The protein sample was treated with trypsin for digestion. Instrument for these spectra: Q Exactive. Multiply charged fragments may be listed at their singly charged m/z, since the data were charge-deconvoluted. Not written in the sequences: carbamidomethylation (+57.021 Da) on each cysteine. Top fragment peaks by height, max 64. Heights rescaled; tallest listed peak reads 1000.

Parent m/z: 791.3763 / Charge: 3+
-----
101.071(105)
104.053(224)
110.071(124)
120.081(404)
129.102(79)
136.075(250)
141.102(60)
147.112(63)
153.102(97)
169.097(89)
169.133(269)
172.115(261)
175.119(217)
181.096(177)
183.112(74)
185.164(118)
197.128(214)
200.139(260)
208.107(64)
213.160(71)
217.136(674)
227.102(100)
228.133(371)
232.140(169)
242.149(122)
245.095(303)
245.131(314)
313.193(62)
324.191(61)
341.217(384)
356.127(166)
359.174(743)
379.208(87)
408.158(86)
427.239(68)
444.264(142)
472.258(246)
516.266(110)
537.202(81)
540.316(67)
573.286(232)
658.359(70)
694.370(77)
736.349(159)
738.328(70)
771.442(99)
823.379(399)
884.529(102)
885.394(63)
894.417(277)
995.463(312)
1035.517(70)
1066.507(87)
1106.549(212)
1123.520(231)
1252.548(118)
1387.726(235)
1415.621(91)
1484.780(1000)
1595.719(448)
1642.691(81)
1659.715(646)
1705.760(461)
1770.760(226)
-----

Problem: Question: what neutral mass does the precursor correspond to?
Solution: It is 2371.107 Da, since (m/z − 1.00728) × 3 gives that value.

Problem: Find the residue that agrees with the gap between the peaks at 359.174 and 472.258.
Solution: The step is 113.084; leucine or isoleucine (L/I) has residue mass 113.084 and matches it.

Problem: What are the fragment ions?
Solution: 175.12 y1 | 232.14 y2 | 379.21 y3 | 516.27 y4 | 573.29 y5 | 736.35 y6 | 823.38 y7 | 894.42 y8 | 995.46 y9 | 1123.52 y10 | 1415.62 y12 | 1659.72 y14 | 245.13 b2 | 359.17 b3 | 472.26 b4 | 1595.72 y14-CH4SO | 1642.69 y14-NH3 | 1770.76 y15-NH3 | 885.39 y15-H2O(2+) | 217.14 a2 | 444.26 a4 | 200.14 int LN-CO | 228.13 int LN | 242.15 int LQ | 245.10 int PM[+15.9949] | 341.22 int LNL | 408.16 int PM[+15.9949]Y | 537.20 int PM[+15.9949]YE | 101.07 imm Q | 104.05 imm M | 110.07 imm H | 120.08 imm F | 136.08 imm Y

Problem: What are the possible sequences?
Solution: {"MLNLLQPM[+15.9949]YEQTASYGHFGR": "99%"}

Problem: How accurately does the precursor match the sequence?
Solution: The calculated m/z comes out at 791.3769, for an error of -0.8 ppm.

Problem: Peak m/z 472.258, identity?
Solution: That peak, m/z 472.258, is b4: the first 4 residues (MLNL), charge 1+.

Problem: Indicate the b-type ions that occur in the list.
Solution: b2, b3 and b4.

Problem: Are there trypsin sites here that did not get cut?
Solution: None present.